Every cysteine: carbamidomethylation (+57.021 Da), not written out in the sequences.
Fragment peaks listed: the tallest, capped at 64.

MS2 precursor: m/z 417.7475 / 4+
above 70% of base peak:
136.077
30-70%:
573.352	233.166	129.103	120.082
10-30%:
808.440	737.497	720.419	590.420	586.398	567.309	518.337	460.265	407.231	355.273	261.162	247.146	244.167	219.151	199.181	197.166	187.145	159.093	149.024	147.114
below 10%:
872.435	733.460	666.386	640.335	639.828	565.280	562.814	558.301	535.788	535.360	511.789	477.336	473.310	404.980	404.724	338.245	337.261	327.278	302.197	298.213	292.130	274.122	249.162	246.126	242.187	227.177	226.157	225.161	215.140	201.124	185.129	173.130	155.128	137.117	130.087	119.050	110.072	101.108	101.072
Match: KLIYQTLSWKYPK [near certain, 99%]
Mods: none
Monoisotopic mass: 1666.9447 Da
Share of listed intensity explained: 44%
Bond coverage: 8 of 12
Taxon: Homo sapiens
Observed mass: 1666.961 Da
Residues the ladder does not order: K1-L2, T6-L7, S8-K10
Interpreted peaks: {"immonium Y": 136.077, "y1-H2O": 129.103, "b3": 355.273, "y2": 244.167, "y6": 808.440, "y3": 407.231, "y9-NH3²⁺": 567.309, "y1": 147.114, "immonium W": 159.093, "b4": 518.337, "immonium Q": 101.072, "y6²⁺": 404.724, "b3-H2O": 337.261, "y8²⁺": 511.789, "int(SWKY)": 565.280, "b2-NH3": 225.161, "y2-H2O": 226.157, "y1-NH3": 130.087, "a3": 327.278, "b3-NH3": 338.245, "a1": 101.108, "b2": 242.187}

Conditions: Organism: Homo sapiens. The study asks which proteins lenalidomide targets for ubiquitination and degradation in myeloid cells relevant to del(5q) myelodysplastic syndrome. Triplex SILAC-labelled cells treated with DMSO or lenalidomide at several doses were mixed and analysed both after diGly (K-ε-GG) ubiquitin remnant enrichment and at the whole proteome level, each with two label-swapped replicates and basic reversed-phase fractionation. Experimental condition: extract: whole proteome; method: triplex SILAC (light/medium/heavy), basic reversed-phase fractionation, Q Exactive; silac mix: light DMSO, medium lenalidomide 1 uM, heavy lenalidomide 10 uM; fraction: 24. The proteins were cleaved with trypsin. Precursors were fragmented using HCD.